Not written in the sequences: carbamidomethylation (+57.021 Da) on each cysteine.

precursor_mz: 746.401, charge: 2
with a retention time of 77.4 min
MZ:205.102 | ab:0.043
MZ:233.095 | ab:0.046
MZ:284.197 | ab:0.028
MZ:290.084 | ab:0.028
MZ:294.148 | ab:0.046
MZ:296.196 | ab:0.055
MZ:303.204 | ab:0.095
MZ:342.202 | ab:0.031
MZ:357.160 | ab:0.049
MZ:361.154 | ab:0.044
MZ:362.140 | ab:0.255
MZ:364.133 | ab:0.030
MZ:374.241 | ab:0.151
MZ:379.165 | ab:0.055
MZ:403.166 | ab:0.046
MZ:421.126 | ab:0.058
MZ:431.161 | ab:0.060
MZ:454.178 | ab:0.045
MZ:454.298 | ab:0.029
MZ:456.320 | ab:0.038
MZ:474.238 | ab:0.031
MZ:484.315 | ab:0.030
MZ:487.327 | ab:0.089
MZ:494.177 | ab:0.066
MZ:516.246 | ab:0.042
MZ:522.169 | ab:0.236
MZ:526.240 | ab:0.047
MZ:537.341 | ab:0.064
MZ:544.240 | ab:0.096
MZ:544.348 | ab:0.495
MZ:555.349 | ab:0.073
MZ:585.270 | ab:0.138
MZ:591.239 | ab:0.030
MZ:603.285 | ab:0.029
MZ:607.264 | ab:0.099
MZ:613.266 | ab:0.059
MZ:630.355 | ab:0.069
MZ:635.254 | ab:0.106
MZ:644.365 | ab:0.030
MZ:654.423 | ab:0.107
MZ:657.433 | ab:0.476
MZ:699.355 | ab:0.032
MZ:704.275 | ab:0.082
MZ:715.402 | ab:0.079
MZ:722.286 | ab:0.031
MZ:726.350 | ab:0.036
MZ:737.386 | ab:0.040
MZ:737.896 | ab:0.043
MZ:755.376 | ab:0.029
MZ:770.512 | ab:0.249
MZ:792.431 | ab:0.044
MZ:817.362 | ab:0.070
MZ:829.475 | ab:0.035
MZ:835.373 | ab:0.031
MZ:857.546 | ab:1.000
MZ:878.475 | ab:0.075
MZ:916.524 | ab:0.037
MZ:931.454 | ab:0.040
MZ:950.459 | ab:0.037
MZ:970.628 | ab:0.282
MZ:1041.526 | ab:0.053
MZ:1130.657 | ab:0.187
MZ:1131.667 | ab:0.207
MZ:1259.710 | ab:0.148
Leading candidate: TMECISLIGLAVGK, probability 99%
Elemental formula: C64H114N16O20S2 | Residues whose order the peaks leave open: T1-M2, V12-K14
Annotated peaks:
- y3, 303.204
- y4, 374.241
- y5, 487.327
- y6, 544.348
- y7, 657.433
- y8, 770.512
- y9, 857.546
- y10, 970.628
- y11, 1130.657
- y12, 1259.710
- y12^2, 630.355
- b2, 233.095
- b3, 362.140
- b4, 522.169
- b5, 635.254
- b6, 722.286
- b7, 835.373
- b6-18, 704.275
- b7-18, 817.362
- a2, 205.102
- a4, 494.177
- a5, 607.264
- parent-18^2, 737.386
- parent-17^2, 737.896
- internal LIG, 284.197
- internal EC, 290.084
- internal CIS, 361.154
- internal ECI, 403.166
- internal CISL, 474.238
- y11 M+1, 1131.667

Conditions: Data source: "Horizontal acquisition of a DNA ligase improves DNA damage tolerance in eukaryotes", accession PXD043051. Organism of origin: Adineta vaga. Soluble protein extraction by Dounce lysis, dialysis, FASP tryptic digestion, nanoUHPLC (C18 25 cm) on timsTOF Pro (Bruker) nanoLC-MS/MS. Peptides were produced with trypsin as the protease. Instrument = timsTOF Pro.